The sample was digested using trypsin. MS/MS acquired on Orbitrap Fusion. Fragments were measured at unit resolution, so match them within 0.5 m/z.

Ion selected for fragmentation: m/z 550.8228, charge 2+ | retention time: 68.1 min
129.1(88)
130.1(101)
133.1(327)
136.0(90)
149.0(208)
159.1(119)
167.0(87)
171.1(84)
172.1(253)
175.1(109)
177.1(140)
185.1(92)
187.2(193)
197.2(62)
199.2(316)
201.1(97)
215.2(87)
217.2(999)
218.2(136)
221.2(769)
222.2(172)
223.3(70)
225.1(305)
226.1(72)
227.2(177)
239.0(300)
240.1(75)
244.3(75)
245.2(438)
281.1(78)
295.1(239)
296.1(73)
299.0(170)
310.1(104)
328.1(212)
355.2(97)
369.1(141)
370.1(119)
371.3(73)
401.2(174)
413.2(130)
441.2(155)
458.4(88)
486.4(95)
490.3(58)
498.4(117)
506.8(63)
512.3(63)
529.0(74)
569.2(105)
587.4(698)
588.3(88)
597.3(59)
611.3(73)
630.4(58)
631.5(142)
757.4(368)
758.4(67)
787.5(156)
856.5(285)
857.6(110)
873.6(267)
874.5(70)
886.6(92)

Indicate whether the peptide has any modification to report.
The answer is no.

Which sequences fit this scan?
MLVGIPTEIK
Confidence: 99%

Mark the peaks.
y(1)-H2O+ 129.1, y(1)-NH3+ 130.1, a(2)+ 217.2, b(2)-H2O+ 227.2, b(2)+ 245.2, b(4)+ 401.2, a(5)+ 486.4, y(4)+ 490.3, y(5)+ 587.4, y(5)+ isotope 588.3, b(6)+ 611.3, y(7)+ 757.4, y(7)+ isotope 758.4, y(8)+ 856.5, y(8)+ isotope 857.6

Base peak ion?
m/z 217.2 is labelled a(2)+, which refers to the first 2 residues (ML), charge 1+, minus CO.